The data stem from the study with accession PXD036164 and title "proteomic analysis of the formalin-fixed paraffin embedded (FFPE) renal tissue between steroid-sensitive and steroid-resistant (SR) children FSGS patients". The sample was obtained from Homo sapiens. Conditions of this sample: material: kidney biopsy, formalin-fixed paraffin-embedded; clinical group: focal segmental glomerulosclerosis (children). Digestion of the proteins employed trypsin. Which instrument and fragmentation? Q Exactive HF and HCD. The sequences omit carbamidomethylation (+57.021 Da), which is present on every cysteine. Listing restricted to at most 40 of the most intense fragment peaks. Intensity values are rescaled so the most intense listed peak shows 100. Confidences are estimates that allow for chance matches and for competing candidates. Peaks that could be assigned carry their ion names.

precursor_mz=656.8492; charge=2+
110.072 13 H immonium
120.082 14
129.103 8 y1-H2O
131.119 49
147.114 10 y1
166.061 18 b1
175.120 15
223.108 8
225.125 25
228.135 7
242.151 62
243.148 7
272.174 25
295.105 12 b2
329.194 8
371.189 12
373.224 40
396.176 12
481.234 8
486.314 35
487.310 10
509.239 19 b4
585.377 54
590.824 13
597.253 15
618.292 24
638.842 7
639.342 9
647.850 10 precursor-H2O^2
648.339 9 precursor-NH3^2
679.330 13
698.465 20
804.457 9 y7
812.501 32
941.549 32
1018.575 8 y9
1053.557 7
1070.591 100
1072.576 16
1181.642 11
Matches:
1. [+27.9949]-HETLTSLNLEK (confidence 30%)
Neutral mass: 1311.684 Da